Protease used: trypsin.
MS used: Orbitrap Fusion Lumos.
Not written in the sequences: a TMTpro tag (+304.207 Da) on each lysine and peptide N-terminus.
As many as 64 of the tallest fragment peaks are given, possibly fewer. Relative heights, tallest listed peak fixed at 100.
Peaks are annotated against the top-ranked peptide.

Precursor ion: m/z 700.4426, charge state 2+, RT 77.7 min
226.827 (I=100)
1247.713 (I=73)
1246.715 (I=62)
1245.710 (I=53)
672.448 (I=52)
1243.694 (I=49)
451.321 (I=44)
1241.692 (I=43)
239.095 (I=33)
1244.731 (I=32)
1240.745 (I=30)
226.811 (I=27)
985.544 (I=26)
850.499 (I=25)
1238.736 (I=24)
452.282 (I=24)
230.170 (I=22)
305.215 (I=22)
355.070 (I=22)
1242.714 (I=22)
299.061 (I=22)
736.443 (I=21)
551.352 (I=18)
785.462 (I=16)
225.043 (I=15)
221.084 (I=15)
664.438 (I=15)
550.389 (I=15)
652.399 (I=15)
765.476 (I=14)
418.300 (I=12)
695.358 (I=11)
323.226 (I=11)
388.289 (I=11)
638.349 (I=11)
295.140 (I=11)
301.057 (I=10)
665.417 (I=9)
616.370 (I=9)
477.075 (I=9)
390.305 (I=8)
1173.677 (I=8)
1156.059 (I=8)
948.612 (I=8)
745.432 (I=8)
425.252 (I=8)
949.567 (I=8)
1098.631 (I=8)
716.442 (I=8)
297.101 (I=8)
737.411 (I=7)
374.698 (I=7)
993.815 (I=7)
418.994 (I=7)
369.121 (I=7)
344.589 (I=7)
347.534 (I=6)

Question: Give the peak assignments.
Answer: y1 +K (451.321); y2 +V (550.389); y3 +D (665.417); y6 +VLA (948.612); b1 +F (452.282); b2 +V (551.352); b3 +L (664.438); b5 +AD (850.499); b6 +V (949.567); intact tag (305.215)

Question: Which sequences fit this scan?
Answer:
1) FVLADVK (confidence 98%)

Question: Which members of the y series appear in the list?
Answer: y1, y2, y3 and y6.